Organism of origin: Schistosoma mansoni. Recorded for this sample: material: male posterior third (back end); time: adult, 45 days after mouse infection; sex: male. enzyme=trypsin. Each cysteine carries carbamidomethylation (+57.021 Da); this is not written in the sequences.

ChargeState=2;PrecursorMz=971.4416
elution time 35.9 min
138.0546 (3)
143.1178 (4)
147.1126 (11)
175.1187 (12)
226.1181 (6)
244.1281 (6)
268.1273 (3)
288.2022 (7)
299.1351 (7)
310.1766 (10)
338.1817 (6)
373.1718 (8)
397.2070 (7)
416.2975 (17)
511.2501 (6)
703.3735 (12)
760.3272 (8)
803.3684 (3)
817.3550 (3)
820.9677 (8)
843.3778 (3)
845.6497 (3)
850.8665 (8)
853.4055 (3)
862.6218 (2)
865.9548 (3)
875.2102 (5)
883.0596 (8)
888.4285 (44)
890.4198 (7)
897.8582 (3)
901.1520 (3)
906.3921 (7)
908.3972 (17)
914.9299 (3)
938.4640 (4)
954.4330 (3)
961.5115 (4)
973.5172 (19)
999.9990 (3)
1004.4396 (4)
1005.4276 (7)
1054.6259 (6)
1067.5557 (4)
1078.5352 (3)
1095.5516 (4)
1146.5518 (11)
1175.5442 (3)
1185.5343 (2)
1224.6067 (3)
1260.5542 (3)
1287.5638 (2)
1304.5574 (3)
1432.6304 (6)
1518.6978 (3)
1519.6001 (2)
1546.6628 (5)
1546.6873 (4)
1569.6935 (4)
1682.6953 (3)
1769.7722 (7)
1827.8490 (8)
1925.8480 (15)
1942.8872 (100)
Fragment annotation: y(1) at 147.1126 | y(2) at 310.1766 | b(3) at 373.1718 | y(3) at 397.2070 | b(2)-H2O at 226.1181 | b(2) at 244.1281 | y(4) at 511.2501 | y(12) at 1569.6935 | y(8) at 938.4640 | b(7) at 1004.4396
Top hit: DKECWERPTTQNSYK 90%
Mods: only the fixed ones; Calculated mass: 1940.8687 Da; Bond coverage: 7 of 14; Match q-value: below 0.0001; Protein: Tetraspanin (G4VS95); Observed mass: 1940.869 Da; Residues the ladder does not order: D1-K2, C4-R7, P8-Q11